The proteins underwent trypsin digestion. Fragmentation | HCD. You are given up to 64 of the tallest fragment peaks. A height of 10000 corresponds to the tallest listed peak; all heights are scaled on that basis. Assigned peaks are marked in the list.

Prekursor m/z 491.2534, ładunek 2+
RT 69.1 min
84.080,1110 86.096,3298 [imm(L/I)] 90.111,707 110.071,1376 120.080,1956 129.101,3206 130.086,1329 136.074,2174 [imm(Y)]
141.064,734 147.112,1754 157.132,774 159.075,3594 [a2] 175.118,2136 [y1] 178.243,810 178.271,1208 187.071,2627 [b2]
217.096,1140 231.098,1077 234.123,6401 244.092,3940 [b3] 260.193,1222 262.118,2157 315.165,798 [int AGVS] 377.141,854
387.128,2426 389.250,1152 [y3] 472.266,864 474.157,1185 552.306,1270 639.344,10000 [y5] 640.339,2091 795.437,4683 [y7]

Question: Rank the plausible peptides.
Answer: DAGVSYLTR
Probability correct: 99%

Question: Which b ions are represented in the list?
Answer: b2 and b3.

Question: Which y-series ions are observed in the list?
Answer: y1, y3, y5 and y7.

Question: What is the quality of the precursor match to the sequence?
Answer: Taking 491.2536 as the calculated m/z, the error equals -0.5 ppm.